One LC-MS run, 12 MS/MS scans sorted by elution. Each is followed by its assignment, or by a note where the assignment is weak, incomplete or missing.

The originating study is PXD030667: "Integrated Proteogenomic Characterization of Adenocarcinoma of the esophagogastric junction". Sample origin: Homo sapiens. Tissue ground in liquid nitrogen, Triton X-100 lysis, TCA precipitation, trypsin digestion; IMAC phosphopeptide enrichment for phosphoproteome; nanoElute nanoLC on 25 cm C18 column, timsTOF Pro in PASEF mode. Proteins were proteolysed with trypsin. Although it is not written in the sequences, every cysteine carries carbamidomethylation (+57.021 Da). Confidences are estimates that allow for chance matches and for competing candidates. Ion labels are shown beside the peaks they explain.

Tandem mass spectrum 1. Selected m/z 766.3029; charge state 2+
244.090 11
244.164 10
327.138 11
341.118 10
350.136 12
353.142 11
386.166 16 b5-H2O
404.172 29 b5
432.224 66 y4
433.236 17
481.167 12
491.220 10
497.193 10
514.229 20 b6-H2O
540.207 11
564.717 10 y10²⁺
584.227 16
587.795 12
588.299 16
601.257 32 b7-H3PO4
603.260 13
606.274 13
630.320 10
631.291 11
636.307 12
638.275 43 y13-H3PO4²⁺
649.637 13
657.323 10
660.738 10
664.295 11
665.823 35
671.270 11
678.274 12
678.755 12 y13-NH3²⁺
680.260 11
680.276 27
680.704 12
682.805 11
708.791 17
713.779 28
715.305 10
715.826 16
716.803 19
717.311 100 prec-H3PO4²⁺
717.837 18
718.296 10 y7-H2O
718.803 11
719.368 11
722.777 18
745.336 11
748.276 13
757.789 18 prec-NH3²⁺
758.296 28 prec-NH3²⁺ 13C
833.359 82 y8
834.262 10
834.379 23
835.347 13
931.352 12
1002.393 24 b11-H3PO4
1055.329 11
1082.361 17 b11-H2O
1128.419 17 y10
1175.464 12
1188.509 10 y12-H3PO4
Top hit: ASSSAQS[+79.9663]PCGSPGMK, probability 80%; or other, probability 20%

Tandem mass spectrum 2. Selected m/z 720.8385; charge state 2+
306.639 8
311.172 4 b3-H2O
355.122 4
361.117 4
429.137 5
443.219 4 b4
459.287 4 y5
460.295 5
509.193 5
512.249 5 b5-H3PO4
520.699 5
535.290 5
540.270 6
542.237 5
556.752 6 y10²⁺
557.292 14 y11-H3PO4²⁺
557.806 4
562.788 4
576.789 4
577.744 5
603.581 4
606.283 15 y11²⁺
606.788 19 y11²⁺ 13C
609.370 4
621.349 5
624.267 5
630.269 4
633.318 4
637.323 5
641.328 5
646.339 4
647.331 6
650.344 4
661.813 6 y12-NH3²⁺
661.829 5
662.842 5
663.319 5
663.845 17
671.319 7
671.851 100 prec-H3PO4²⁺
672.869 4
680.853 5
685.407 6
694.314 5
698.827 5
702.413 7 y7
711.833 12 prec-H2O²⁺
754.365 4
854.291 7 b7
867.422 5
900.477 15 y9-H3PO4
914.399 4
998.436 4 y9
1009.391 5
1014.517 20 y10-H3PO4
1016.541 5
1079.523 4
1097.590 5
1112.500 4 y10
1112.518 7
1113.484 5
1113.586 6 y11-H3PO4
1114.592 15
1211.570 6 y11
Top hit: TQVNS[+79.9663]EDKGALAK, probability 99%
Modified residues: phosphorylation on S5
Chemical formula: C56H98N17O25P
Precursor error: -2.3 ppm
Source protein: Large ribosomal subunit protein eL8 (RPL7A, P62424)

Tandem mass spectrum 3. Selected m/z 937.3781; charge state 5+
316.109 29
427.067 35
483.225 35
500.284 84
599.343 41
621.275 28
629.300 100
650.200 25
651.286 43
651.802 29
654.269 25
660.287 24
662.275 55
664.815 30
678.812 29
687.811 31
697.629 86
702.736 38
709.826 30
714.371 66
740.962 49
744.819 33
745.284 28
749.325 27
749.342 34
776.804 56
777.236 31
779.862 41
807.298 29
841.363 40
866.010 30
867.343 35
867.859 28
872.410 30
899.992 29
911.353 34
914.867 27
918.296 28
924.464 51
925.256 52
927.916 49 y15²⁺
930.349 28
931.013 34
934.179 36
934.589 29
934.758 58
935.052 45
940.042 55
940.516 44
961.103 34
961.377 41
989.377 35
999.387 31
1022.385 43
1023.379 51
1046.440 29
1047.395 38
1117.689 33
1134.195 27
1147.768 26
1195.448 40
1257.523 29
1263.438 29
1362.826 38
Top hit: MWLGGLM[+15.9949]NDDVGNEDEADDDDDPEYNFLEDLDEPDTEDFR with an M+1 precursor, probability 25%; or M[+15.9949]WLGGLMNDDVGNEDEADDDDDPEYNFLEDLDEPDTEDFR with an M+1 precursor, probability 5%; or other, probability 70%
The fragments leave the site open.

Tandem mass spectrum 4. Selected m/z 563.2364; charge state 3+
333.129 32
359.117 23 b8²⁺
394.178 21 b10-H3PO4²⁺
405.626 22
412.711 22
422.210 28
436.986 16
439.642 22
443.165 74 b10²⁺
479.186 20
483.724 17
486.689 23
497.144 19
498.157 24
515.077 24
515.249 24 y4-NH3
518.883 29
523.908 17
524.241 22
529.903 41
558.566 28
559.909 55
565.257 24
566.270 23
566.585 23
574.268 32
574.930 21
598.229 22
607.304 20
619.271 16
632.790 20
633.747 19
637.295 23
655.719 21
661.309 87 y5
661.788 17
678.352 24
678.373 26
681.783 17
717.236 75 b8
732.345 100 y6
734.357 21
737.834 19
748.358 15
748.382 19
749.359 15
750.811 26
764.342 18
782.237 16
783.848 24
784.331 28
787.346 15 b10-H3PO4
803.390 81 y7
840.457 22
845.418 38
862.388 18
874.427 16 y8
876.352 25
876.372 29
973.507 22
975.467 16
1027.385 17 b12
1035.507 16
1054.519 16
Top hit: PS[+79.9663]SHGGGGPAAAEEEVR, probability 35%; or PSS[+79.9663]HGGGGPAAAEEEVR, probability 35%; or other, probability 30%
The fragments leave the site open.

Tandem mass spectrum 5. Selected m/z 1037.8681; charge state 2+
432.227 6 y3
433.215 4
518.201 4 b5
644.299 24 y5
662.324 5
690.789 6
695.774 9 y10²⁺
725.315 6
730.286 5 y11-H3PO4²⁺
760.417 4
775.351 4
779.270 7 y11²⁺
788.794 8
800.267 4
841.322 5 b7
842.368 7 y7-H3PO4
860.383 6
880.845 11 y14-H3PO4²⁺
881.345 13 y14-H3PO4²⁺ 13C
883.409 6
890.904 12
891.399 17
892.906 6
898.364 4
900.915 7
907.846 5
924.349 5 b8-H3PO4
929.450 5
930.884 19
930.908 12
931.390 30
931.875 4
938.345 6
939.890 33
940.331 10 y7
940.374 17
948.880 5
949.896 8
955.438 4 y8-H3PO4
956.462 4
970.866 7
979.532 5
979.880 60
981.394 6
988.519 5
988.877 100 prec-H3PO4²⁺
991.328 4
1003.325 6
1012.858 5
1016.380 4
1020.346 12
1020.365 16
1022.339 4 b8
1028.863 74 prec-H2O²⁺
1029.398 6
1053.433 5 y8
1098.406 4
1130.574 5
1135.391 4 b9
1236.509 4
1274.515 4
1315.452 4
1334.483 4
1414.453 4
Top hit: ESSVDS[+79.9663]RT[+79.9663]IS[+79.9663]EPDEQR, probability 98%
Modified residues: phosphorylation on S6, phosphorylation on T8 and phosphorylation on S10
Chemical formula: C72H122N23O42P3
Precursor error: -5.5 ppm
Source protein: Tight junction protein ZO-3 (TJP3, O95049)

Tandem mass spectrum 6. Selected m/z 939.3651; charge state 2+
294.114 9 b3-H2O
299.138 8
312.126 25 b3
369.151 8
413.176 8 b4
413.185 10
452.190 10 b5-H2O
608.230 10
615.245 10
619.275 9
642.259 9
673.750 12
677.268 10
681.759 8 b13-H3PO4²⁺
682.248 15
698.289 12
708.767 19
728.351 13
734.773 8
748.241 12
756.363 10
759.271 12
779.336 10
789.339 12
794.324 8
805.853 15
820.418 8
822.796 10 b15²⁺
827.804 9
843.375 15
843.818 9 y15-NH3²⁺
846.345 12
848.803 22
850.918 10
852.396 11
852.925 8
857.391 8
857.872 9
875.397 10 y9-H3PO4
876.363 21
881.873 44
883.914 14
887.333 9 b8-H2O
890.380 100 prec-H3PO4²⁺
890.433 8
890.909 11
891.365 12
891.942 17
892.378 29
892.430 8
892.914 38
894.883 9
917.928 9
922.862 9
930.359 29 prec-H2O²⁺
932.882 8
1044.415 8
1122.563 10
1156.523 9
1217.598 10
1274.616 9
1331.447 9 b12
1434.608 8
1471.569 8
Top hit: SSHTGFCQS[+79.9663]SGDEALSK, probability 40%; or SSHTGFCQSS[+79.9663]GDEALSK, probability 30%; or other, probability 30%
The fragments leave the site open.

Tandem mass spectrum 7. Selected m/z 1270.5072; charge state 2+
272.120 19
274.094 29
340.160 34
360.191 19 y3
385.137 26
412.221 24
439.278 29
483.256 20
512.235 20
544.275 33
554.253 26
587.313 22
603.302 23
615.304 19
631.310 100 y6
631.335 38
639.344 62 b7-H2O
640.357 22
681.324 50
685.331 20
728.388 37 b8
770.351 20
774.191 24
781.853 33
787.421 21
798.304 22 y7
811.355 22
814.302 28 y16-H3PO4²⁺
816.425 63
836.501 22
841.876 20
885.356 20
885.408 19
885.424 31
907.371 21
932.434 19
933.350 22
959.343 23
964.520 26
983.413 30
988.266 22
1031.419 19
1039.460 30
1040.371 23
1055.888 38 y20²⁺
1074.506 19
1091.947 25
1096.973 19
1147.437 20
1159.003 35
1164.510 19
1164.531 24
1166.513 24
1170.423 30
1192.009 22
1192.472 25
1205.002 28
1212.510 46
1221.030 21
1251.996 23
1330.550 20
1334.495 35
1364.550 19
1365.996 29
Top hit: ALSSAVQASPTS[+79.9663]PGGS[+79.9663]PSS[+79.9663]PSSGQR, probability 25%; or ALSSAVQASPTS[+79.9663]PGGSPS[+79.9663]S[+79.9663]PSSGQR, probability 5%; or ALSSAVQASPTSPGGS[+79.9663]PS[+79.9663]S[+79.9663]PSSGQR, probability 5%; or ALSSAVQASPT[+79.9663]SPGGS[+79.9663]PSS[+79.9663]PSSGQR, probability 5%; or other, probability 60%
The fragments leave the site open.

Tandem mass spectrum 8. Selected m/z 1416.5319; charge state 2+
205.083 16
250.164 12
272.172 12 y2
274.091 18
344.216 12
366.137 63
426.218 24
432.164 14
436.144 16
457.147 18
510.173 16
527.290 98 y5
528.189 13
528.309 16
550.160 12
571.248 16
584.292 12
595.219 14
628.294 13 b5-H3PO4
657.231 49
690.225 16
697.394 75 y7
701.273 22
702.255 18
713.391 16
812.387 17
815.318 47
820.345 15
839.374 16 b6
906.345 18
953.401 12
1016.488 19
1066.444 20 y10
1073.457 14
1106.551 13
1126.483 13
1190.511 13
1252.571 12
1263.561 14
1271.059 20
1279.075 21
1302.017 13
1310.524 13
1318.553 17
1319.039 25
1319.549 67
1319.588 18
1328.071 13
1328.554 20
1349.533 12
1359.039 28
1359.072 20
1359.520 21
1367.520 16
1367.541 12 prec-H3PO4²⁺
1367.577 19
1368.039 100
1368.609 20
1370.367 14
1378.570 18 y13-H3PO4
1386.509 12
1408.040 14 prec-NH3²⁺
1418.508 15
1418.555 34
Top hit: RKS[+79.9663]NCLGTDEDS[+79.9663]QDS[+79.9663]SDGIPSAPR, probability 35%; or RKS[+79.9663]NCLGTDEDS[+79.9663]QDSS[+79.9663]DGIPSAPR, probability 20%; or RKSNCLGT[+79.9663]DEDS[+79.9663]QDS[+79.9663]SDGIPSAPR, probability 10%; or RKSNCLGT[+79.9663]DEDS[+79.9663]QDSS[+79.9663]DGIPSAPR, probability 5%; or other, probability 30%
The fragments leave the site open.

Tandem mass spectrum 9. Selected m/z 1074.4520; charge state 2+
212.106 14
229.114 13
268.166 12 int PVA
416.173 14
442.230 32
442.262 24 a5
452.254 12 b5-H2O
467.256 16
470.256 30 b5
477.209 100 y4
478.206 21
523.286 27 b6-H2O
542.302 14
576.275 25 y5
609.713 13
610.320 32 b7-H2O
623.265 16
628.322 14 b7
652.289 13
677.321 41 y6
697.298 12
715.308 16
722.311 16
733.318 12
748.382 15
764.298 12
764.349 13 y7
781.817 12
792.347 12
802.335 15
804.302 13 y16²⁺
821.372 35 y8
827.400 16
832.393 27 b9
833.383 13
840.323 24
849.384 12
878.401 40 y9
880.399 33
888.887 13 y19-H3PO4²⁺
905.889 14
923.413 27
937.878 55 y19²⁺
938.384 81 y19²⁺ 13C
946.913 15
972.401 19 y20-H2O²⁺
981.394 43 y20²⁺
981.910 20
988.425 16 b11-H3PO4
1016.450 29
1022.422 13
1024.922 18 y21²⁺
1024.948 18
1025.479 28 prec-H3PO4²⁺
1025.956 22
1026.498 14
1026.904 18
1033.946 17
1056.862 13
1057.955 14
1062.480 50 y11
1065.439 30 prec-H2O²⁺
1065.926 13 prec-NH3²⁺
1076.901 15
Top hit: VSSPVASGM[+15.9949]SS[+79.9663]PSGGSTVSFSH, probability 75%; or VSSPVASGM[+15.9949]S[+79.9663]SPSGGSTVSFSH, probability 20%
The fragments leave the site open.
Source protein: Tensin-1 (TNS1, Q9HBL0)

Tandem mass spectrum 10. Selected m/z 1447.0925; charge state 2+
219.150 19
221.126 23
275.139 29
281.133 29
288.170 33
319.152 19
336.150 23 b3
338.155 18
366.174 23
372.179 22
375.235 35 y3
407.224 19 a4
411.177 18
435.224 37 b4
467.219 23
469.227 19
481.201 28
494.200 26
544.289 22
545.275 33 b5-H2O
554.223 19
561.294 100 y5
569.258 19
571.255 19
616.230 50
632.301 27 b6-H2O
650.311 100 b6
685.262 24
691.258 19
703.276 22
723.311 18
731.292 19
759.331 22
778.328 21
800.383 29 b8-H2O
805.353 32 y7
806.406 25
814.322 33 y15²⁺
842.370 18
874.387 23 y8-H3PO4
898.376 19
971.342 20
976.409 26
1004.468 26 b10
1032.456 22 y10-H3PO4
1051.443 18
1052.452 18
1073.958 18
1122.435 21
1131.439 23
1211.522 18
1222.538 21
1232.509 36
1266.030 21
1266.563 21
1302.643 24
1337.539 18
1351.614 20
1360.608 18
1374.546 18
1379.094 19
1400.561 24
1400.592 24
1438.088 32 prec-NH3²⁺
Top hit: STFVQSPADACTPPDTSSAS[+79.9663]EDEGSLR with an M+1 precursor, probability 80%; or STFVQSPADACTPPDTSS[+79.9663]ASEDEGSLR with an M+1 precursor, probability 5%; or other, probability 15%
The fragments leave the site open.
Source protein: Disco-interacting protein 2 homolog B (DIP2B, Q9P265)

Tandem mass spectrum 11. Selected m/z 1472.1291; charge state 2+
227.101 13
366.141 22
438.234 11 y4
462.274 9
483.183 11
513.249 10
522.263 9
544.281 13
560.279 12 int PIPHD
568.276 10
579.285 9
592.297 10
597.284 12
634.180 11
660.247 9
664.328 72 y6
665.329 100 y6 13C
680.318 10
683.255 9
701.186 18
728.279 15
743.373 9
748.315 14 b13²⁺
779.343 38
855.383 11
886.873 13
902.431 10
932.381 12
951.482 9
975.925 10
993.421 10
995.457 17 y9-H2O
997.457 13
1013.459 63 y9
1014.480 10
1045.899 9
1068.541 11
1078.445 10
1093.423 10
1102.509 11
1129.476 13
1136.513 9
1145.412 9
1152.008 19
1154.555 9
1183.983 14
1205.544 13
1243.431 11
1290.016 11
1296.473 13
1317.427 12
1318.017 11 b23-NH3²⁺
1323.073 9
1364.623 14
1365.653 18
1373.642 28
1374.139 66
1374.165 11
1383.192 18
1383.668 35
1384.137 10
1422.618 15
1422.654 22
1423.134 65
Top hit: S[+79.9663]GGLQTPECLSREGS[+79.9663]PIPHDPEFGSK with an M+1 precursor, probability 30%; or S[+79.9663]GGLQTPECLS[+79.9663]REGSPIPHDPEFGSK with an M+1 precursor, probability 10%; or S[+79.9663]GGLQT[+79.9663]PECLSREGSPIPHDPEFGSK with an M+1 precursor, probability 10%; or SGGLQTPECLS[+79.9663]REGS[+79.9663]PIPHDPEFGSK with an M+1 precursor, probability 5%; or other, probability 45%
The fragments leave the site open.

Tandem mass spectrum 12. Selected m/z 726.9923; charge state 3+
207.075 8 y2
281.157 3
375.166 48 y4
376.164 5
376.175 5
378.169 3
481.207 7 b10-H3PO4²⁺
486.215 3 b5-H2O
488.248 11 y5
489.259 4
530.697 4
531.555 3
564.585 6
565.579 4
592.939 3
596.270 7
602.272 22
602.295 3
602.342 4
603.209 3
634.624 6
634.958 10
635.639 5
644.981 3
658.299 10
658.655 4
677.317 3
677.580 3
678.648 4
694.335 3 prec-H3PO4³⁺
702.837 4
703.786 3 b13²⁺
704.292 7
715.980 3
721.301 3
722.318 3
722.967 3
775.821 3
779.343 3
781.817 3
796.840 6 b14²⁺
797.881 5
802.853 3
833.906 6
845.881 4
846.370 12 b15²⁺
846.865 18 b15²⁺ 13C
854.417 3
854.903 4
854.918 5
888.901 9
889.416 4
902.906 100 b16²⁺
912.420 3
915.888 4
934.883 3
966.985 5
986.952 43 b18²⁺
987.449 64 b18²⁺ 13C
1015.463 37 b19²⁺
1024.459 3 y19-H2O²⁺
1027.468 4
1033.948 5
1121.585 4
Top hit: LSSESHHGGS[+79.9663]PIHWVLPAGM, probability 65%; or LS[+79.9663]SESHHGGSPIHWVLPAGM, probability 10%; or LSSES[+79.9663]HHGGSPIHWVLPAGM, probability 10%; or LSS[+79.9663]ESHHGGSPIHWVLPAGM, probability 5%
The fragments leave the site open.
Source protein: YTH domain-containing protein 1 (YTHDC1, Q96MU7)